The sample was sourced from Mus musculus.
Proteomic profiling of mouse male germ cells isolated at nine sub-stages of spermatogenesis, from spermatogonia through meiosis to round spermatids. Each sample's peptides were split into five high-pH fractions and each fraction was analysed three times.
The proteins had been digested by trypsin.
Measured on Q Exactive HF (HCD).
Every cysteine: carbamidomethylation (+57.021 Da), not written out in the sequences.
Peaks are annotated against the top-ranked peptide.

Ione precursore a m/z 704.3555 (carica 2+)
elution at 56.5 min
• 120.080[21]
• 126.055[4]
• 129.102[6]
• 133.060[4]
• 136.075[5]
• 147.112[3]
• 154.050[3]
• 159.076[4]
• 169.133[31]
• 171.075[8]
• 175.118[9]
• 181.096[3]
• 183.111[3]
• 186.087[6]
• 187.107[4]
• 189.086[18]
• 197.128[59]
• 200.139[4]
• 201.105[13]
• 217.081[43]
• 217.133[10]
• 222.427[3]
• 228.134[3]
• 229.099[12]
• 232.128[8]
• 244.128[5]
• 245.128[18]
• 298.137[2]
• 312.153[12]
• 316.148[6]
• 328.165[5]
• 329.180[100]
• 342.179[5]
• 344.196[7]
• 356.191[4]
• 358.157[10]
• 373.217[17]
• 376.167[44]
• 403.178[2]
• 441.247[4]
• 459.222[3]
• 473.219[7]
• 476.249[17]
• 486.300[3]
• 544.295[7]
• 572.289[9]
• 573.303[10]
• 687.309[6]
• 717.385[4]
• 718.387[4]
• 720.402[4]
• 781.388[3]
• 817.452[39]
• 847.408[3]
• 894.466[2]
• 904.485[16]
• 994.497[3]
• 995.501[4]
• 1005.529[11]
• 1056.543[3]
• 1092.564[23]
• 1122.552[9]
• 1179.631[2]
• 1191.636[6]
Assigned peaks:
y1	175.118
y3	373.217
y4	486.300
y6	720.402
y7	817.452
y8	904.485
y9	1005.529
y10	1092.564
y11	1191.636
b2	217.081
b3	316.148
b4	403.178
y3-NH3	356.191
b3-H2O	298.137
a2	189.086
Imm-F	120.080
Putative peptide: SEVSTSPFSIPTR 0.99
Chemical formula: C61H98N16O22
Calculated monoisotopic mass: 1406.7042 Da
Intensity explained: 31%
From protein: PH-interacting protein (Phip, Q8VDD9)
Taxon: Mus musculus
Neutral mass: 1406.696 Da